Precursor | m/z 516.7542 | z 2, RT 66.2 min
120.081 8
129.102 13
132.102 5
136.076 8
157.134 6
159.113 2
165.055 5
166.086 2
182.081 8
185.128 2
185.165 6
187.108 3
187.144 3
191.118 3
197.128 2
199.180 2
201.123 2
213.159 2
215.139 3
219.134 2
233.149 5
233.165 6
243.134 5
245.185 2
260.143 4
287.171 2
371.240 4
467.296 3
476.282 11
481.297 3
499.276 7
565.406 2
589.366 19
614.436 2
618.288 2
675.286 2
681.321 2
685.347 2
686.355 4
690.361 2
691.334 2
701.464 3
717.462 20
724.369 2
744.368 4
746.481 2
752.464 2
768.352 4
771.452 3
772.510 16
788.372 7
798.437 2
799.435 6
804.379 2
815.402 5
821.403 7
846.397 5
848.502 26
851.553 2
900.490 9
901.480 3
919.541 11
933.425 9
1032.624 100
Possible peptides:
#1 VSDLSEHVF - 90%
Mods: none | Monoisotopic mass: 1031.4924 Da | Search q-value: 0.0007 | Taxon: Homo sapiens
Identified fragments:
| m/z | ion |
|---|---|
| 120.08 | Imm-F |
| 159.11 | a2 |
| 166.09 | y1 |
| 187.11 | b2 |
| 618.29 | y5 |
| 768.35 | b7 |
| 846.40 | y7 |
| 933.43 | y8 |

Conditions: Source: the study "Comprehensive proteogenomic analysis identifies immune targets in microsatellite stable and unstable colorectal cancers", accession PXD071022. The material is from Homo sapiens. Sample conditions: material: primary tumor tissue (colon); clinical group: colorectal adenocarcinoma; extract: HLA class I peptides (W6/32 immunoprecipitation). Proteolytic digestion was not part of the sample preparation. Measurements were performed with Orbitrap Ascend as the instrument.